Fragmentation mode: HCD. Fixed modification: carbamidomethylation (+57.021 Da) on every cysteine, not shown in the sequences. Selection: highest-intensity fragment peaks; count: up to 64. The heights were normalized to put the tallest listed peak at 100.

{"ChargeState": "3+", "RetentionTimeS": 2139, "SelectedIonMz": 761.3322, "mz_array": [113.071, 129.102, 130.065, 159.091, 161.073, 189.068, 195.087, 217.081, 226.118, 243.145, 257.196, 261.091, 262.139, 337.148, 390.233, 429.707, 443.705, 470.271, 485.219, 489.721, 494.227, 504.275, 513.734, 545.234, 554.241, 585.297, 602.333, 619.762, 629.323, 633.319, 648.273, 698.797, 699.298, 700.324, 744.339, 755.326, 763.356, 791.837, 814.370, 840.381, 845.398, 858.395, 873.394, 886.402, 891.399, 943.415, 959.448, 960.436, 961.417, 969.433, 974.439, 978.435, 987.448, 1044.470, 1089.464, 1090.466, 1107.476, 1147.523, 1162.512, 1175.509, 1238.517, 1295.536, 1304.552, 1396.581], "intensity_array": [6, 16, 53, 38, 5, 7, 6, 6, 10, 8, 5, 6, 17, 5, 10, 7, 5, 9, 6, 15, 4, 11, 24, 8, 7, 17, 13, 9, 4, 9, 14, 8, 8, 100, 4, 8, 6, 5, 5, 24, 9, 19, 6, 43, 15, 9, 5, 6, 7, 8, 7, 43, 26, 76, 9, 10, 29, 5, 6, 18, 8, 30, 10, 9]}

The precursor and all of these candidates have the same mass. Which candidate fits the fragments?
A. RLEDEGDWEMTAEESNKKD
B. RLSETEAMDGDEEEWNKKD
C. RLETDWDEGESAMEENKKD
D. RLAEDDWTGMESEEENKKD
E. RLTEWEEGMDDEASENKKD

The answer is D, RLAEDDWTGMESEEENKKD.

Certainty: very high
Explained peaks:
m/z 262.139: y(2)
m/z 390.233: y(3)
m/z 504.275: y(4)
m/z 633.319: y(5)
m/z 891.399: y(7)
m/z 978.435: y(8)
m/z 489.721: y(8)^2
m/z 1107.476: y(9)
m/z 554.241: y(9)^2
m/z 1238.517: y(10)
m/z 619.762: y(10)^2
m/z 1295.536: y(11)
m/z 648.273: y(11)^2
m/z 1396.581: y(12)
m/z 698.797: y(12)^2
m/z 791.837: y(13)^2
m/z 470.271: b(4)
m/z 585.297: b(5)
m/z 700.324: b(6)
m/z 886.402: b(7)
m/z 443.705: b(7)^2
m/z 987.448: b(8)
m/z 494.227: b(8)^2
m/z 1044.470: b(9)
m/z 1175.509: b(10)
m/z 1304.552: b(11)
m/z 873.394: y(7)-H2O
m/z 1089.464: y(9)-H2O
m/z 545.234: y(9)-H2O^2
m/z 969.433: b(8)-H2O
m/z 485.219: b(8)-H2O^2
m/z 513.734: b(9)-H2O^2
m/z 1147.523: a(10)
m/z 755.326: parent-H2O^3
m/z 161.073: int. GM-CO
m/z 189.068: int. GM
m/z 217.081: int. ES
m/z 243.145: int. NK
m/z 257.196: int. KK
m/z 261.091: int. ME
m/z 159.091: immonium W
m/z 699.298: y(12)^2+i
m/z 1090.466: y(9)-H2O+i